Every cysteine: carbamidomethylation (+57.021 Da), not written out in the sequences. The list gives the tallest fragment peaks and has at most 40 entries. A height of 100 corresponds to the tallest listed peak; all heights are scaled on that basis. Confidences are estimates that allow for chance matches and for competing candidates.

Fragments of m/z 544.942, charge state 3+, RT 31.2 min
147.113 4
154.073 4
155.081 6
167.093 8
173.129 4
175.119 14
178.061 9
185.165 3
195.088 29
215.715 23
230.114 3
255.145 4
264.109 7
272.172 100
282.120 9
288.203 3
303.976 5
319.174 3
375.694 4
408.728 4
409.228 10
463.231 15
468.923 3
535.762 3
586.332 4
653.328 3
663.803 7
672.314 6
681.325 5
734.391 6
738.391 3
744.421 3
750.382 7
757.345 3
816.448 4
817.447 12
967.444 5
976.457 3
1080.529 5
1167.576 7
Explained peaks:
167.093 → a2
175.119 → y1
195.088 → b2
230.114 → GTA internal
255.145 → y2-NH3
264.109 → b3-H2O
272.172 → y2
282.120 → b3
319.174 → y5++
463.231 → PHLD internal
672.314 → b14-H2O++
681.325 → b14++
734.391 → y6
Proposed sequence: GHSLGTASSTPHLDPR - highly likely
Share of listed intensity explained: 58% | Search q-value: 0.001 | Protein: Deubiquitinating protein VCPIP1 (VCPIP1, E1BCH9) | Protein positions: 1030-1045 | Protein's organism: Bos taurus | Measured neutral mass: 1631.804 Da | Residues whose order the peaks leave open: G1-H2, L4-T10, H12-D14

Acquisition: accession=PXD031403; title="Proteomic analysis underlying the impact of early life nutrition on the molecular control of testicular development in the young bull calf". Taxonomy: Bos taurus. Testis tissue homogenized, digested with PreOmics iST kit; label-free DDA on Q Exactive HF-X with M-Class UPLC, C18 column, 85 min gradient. The sample: material: testes parenchyma. Proteins were proteolysed with trypsin. Fragmentation: HCD.